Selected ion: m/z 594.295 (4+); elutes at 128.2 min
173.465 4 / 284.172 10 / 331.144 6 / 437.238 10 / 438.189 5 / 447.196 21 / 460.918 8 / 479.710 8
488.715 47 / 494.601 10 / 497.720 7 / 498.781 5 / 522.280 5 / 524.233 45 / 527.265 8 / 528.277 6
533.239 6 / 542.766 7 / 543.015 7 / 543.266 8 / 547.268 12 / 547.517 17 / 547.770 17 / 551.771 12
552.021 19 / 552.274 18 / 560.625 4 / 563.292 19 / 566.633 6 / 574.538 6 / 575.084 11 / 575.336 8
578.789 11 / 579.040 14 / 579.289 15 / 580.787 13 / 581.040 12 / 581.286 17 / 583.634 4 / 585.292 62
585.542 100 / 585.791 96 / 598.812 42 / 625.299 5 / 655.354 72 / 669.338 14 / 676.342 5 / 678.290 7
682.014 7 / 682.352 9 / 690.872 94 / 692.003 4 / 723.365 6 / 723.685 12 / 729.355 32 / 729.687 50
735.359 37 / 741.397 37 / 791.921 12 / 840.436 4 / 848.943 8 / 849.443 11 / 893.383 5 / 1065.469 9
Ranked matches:
  AVC[Carbamidomethyl]M[Oxidation]LSNTTAIAEAWARLDHK 99%
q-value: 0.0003
Neutral mass: 2373.151 Da
Residues whose order the peaks leave open: A1-V2, M4-S6, E13-D19, H20-K21
Explained peaks:
y2: 284.17
y9(2+): 563.29
y10(2+): 598.81
y11(2+): 655.35
y11(3+): 437.24
y12(2+): 690.87
y12(3+): 460.92
y13(2+): 741.40
y13(3+): 494.60
y14(2+): 791.92
y14(3+): 528.28
y15(2+): 848.94
y18(3+): 682.01
y19(3+): 735.36
y19(4+): 551.77
b3: 331.14
b6: 678.29
b8: 893.38
b10: 1065.47
y12-NH3(2+): 682.35
y15-NH3(2+): 840.44
b5-CH4SO: 527.27
internal RLDH: 522.28
y19(4+) M+1: 552.02
y19(4+) M+2: 552.27
y15(2+) M+1: 849.44

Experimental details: The sample originates from Mus musculus. Conditions of this sample: run type: fraction series; strain: C57BL/6; material: hippocampus; extract: synaptosome fraction; treatment: DSSO cross-linking; fraction: SCX fraction 17. enzyme=trypsin. The peptide ions were fragmented by CID; the mass spectrometer was LTQ Orbitrap Elite.